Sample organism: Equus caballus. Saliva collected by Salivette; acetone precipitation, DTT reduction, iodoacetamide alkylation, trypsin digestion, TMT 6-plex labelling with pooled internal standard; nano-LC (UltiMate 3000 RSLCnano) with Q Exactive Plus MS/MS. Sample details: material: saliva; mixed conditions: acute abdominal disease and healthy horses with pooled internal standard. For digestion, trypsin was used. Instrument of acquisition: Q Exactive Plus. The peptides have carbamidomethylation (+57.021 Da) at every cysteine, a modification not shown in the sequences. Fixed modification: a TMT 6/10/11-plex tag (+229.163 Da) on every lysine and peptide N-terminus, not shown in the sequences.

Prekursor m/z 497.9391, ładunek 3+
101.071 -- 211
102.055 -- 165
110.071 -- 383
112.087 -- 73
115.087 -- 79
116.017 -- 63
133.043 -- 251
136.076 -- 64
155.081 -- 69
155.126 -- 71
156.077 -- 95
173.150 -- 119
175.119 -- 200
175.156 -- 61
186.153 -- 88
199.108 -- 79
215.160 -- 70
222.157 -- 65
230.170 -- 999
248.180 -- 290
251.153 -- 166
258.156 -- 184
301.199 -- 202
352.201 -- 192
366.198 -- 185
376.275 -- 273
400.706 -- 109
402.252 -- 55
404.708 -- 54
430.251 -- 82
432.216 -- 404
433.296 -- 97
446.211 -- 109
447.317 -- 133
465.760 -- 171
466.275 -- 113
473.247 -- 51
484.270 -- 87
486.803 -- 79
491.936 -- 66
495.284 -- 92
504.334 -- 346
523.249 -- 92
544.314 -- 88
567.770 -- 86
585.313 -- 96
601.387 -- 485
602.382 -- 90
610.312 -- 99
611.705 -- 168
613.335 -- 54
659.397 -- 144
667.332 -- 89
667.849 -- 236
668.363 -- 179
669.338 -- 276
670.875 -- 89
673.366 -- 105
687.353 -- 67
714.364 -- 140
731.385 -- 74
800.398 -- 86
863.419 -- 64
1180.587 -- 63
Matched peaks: [(376.28, "y1 +K"), (447.32, "y2 +A"), (504.33, "y3 +G"), (601.39, "y4 +P"), (301.20, "y4++"), (251.15, "b2++ +RD"), (731.39, "b4 +TE"), (366.20, "b4++"), (446.21, "b5++ +C"), (523.25, "b7++ +PG"), (484.27, "b2-NH3"), (585.31, "b3-NH3"), (714.36, "b4-NH3"), (491.94, "precursor-H2O+++"), (102.06, "immonium E"), (112.09, "immonium R-NH3"), (133.04, "immonium C(cam)"), (230.17, "intact tag")]
Matches:
1. RDTECPGAK (secure, 99%)
Mods: only the fixed ones
Formula: C56[13C]8H108N16[15N]2O20S
Calculated mass: 1490.7917 Da
Share of listed intensity explained: 41%
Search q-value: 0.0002
Protein match: Peptidase inhibitor 3 (PI3, F6ZRN7)
Residues: 94-102
Observed mass: 1490.795 Da
Termini: one end was not made by the enzyme